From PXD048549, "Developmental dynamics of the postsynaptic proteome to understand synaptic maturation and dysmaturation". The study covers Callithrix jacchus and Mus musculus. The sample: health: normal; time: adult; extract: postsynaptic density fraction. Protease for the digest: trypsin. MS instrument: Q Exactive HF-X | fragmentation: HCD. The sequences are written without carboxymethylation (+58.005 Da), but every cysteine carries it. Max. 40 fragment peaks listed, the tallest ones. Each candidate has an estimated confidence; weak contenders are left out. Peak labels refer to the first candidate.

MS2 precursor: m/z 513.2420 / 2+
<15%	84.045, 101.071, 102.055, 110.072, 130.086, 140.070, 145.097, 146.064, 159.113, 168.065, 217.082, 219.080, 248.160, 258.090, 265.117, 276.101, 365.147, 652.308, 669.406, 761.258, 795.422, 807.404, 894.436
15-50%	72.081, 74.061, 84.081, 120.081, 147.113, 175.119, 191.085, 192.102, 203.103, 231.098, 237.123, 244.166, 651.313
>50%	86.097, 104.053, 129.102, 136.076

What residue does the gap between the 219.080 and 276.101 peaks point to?
Between the peaks lies a gap of 57.021, matching glycine (G), for which the residue mass is 57.021.

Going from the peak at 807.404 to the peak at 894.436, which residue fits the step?
With a residue mass of 87.032, serine (S) matches the gap of 87.032.

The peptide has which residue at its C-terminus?
R = arginine.

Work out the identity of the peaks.
175.119 → y1
651.313 → y5
807.404 → y7
894.436 → y8
219.080 → b2
276.101 → b3
258.090 → b3-H2O
191.085 → a2
72.081 → immonium V
74.061 → immonium T
86.097 → immonium L/I
104.053 → immonium M

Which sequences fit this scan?
1. MSGVTTCLR (prob. 99%)

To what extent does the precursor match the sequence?
Theory gives m/z 513.2414; the error is then +1.3 ppm.

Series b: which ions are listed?
b2 and b3.

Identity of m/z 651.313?
m/z 651.313 is due to y5, that is, the last 5 residues (TTCLR), charge 1+.